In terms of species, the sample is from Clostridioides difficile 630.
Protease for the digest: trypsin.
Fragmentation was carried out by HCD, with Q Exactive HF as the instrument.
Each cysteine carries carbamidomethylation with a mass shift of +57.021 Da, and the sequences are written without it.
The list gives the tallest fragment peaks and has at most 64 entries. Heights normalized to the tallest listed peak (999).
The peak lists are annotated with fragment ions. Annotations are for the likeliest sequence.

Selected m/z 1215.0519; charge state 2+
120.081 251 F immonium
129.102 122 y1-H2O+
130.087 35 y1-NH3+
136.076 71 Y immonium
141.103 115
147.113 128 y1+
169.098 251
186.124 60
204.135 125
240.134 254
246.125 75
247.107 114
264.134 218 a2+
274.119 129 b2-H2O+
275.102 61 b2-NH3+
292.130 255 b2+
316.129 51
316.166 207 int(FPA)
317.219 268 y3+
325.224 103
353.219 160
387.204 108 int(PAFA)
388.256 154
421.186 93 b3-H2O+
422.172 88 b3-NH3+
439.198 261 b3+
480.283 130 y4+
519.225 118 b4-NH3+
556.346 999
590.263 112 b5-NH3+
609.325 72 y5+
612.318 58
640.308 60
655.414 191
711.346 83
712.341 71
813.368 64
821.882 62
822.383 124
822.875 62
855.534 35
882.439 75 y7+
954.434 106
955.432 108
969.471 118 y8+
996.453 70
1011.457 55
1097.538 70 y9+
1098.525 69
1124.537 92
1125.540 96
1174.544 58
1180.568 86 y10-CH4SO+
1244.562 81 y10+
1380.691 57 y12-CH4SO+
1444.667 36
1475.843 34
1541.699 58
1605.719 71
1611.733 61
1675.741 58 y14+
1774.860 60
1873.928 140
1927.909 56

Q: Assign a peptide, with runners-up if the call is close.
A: QYFPAFACSIM(ox)QSCLEYGLK
Estimated confidence: almost certain, 98%

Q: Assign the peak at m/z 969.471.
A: m/z 969.471 = y8+; the last 8 residues (SCLEYGLK), charge 1+.

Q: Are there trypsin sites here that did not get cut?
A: No.

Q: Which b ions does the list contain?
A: b2 and b3.